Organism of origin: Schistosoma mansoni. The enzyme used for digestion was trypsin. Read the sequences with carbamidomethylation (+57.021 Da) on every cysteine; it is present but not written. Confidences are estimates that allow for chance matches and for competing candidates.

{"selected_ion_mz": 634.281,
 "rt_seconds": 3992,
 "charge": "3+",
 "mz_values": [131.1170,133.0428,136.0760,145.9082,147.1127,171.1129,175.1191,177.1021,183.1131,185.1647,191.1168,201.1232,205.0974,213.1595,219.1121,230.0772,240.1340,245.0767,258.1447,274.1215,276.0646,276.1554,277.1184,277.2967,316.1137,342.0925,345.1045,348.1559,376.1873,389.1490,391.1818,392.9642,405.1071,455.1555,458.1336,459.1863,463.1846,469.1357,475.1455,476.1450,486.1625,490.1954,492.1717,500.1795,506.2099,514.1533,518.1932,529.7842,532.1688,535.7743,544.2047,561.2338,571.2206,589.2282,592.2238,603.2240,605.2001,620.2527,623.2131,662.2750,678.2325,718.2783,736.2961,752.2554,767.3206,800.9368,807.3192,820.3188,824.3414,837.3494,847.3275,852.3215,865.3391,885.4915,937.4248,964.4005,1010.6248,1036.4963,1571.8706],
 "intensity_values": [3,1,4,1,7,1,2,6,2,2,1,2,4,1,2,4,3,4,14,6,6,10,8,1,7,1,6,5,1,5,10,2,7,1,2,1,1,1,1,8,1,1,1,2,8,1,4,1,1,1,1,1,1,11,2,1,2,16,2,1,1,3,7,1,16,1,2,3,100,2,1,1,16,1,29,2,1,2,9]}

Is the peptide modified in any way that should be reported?
Modifications to report: none.

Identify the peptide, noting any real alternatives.
* LCDEAFEVLGFNDDEK [99%]

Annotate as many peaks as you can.
immonium C(cam) = 133.0428, y1 = 147.1127, internal LG = 171.1129, internal GF-CO = 177.1021, internal VL-CO = 185.1647, internal AF-CO = 191.1168, internal GF = 205.0974, internal VL = 213.1595, internal AF = 219.1121, internal ND = 230.0772, internal DE = 245.0767, y2-H2O = 258.1447, b2 = 274.1215, internal CD = 276.0646, y2 = 276.1554, internal FE = 277.1184, internal DEA = 316.1137, internal NDD = 345.1045, internal EAF = 348.1559, internal FEV = 376.1873, b3 = 389.1490, y3 = 391.1818, internal CDE = 405.1071, internal DEAF = 463.1846, internal CDEA = 476.1450, a4 = 490.1954, internal FNDD = 492.1717, b4-H2O = 500.1795, y4 = 506.2099, b4 = 518.1932, a5 = 561.2338, b5-H2O = 571.2206, b5 = 589.2282, y5-NH3 = 603.2240, y5 = 620.2527, b6 = 736.2961, y6 = 767.3206, y7-NH3 = 807.3192, y7 = 824.3414, a7 = 837.3494, b7-H2O = 847.3275, b7 = 865.3391, y8 = 937.4248, b8 = 964.4005, y9 = 1036.4963

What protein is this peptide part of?
Paramyosin (A0A3Q0KIP4), residues 324 to 339 (shared; other genes: 2).

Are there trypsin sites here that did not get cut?
No site was missed.

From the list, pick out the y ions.
y1, y2, y3, y4, y5, y6, y7, y8 and y9.

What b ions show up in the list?
b2, b3, b4, b5, b6, b7 and b8.